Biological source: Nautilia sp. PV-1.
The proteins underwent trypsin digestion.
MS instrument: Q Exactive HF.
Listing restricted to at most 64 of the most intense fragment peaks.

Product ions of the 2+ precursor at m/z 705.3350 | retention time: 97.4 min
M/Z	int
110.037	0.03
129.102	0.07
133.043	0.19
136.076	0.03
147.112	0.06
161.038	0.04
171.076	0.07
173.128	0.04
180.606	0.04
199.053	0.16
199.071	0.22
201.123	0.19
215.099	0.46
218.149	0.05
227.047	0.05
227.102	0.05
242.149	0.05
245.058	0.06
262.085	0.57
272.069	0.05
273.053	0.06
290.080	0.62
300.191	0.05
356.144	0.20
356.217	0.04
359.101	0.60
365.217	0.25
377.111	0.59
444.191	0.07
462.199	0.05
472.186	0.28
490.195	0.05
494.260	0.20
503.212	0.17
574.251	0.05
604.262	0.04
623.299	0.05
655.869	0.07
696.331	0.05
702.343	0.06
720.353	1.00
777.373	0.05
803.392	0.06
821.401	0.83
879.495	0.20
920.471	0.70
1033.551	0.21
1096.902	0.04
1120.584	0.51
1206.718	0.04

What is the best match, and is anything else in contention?
C[Carbamidomethyl]ESLVTPEEFAK - 99%

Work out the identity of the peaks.
129.102 is y1-H2O+, 133.043 is a1+, 147.112 is y1+, 201.123 is y2-NH3+, 218.149 is y2+, 227.102 is int PE, 262.085 is a2+, 272.069 is b2-H2O+, 290.080 is b2+, 300.191 is int SLV, 356.144 is int PEE, 359.101 is b3-H2O+, 365.217 is y3+, 377.111 is b3+, 462.199 is a4+, 472.186 is b4-H2O+, 490.195 is b4+, 494.260 is y4+, 503.212 is int PEEF, 574.251 is int PEEFA, 623.299 is y5+, 696.331 is parent-H2O++, 702.343 is y6-H2O+, 720.353 is y6+, 803.392 is y7-H2O+, 821.401 is y7+, 920.471 is y8+, 1033.551 is y9+, 1120.584 is y10+

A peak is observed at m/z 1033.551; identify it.
The peak at m/z 1033.551 belongs to y9+, i.e. the last 9 residues (LVTPEEFAK), charge 1+.